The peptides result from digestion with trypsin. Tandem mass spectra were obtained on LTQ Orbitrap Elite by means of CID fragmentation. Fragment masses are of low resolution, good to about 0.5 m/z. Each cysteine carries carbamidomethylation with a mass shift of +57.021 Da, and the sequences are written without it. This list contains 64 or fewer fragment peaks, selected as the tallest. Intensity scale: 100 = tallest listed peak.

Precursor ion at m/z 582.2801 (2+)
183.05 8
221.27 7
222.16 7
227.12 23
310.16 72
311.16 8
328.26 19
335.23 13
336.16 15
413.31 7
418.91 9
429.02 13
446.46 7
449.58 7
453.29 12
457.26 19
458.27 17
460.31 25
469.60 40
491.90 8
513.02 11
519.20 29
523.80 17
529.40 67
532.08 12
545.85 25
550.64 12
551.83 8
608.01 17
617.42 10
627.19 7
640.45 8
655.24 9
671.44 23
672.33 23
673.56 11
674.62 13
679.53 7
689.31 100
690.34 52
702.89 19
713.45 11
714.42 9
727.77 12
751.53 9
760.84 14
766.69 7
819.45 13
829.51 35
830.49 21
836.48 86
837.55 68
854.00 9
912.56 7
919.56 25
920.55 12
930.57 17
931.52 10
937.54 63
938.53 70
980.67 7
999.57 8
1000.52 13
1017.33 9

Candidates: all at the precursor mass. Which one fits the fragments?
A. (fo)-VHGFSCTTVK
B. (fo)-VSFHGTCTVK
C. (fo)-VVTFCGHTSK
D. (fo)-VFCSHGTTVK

C, that is, (fo)-VVTFCGHTSK. The counts of b and y ions that match are 4 for A, 3 for B, 13 for C and 2 for D.

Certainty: 0.90
Peaks accounted for:
mz,ion
227.12,b2
328.26,b3
335.23,y3
418.91,y7 2+
457.26,b4-H2O
469.60,y8 2+
529.40,y5
617.42,b5-H2O
671.44,y6-H2O
689.31,y6
690.34,y6 13C
819.45,y7-NH3
829.51,b7
830.49,b7 13C
836.48,y7
912.56,b8-H2O
930.57,b8
931.52,b8 13C
937.54,y8
999.57,b9-H2O